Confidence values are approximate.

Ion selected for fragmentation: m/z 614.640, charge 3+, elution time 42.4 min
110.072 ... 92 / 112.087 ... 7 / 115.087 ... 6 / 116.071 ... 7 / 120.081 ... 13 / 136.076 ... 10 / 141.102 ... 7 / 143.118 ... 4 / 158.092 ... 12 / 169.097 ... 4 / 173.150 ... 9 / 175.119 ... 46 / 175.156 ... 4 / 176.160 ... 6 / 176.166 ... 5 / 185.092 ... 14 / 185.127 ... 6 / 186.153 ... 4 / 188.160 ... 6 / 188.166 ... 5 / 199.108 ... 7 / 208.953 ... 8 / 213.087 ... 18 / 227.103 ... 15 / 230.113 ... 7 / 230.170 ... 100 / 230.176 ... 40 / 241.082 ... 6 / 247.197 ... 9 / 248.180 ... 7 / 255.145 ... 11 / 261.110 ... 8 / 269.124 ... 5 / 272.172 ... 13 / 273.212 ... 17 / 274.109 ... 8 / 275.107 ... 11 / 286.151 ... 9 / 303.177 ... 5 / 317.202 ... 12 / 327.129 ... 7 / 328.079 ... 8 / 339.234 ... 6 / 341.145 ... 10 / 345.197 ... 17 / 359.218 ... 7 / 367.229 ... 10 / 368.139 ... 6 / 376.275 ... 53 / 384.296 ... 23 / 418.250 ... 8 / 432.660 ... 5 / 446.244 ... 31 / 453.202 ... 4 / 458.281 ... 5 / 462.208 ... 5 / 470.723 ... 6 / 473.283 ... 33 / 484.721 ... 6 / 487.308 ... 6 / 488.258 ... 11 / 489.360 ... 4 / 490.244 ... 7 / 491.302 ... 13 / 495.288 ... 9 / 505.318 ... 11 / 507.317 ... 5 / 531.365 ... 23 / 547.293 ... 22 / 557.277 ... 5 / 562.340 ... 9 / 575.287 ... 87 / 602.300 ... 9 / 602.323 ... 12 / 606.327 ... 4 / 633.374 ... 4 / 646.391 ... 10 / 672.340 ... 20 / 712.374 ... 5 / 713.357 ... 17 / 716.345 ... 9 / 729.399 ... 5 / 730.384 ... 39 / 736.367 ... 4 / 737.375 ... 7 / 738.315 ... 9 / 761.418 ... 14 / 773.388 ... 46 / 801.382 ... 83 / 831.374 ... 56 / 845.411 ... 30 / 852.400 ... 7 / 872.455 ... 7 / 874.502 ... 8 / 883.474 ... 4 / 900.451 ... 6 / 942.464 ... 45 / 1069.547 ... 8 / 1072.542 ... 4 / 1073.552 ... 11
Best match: (+229.16)-SEEPEVPDQEGLQR, 0.99
Modified residues: a TMT 6/10/11-plex tag on the N-terminus | Formula: C74[13C]4H125N20[15N]O30 | Intensity explained: 46% | Organism: Homo sapiens | Precursor neutral mass: 1840.898 Da
Labelled peaks: {"230.170": "intact tag", "575.287": "b3", "801.382": "b5", "175.119": "y1", "773.388": "a5", "942.464": "y8", "730.384": "y6", "473.283": "y4", "446.244": "b2", "845.411": "y7", "547.293": "a3", "672.340": "b4", "713.357": "y6-NH3", "158.092": "y1-NH3", "602.323": "y5", "317.202": "b1", "341.145": "internal-PDQ", "286.151": "y2-NH3", "418.250": "a2", "872.455": "a6", "112.087": "imm(R-NH3)", "900.451": "b6", "712.374": "y6-H2O", "303.177": "y2", "557.277": "b3-H2O"}

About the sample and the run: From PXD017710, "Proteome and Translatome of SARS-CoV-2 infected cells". The sample analysed here came from Homo sapiens. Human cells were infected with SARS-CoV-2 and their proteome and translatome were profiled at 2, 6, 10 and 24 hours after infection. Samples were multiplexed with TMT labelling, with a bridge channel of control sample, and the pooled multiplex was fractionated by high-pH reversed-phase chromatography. Sample conditions: run type: fraction series; material: cells; fraction: 1. The protease used was trypsin. Instrument: Q Exactive HF (fragmentation by HCD).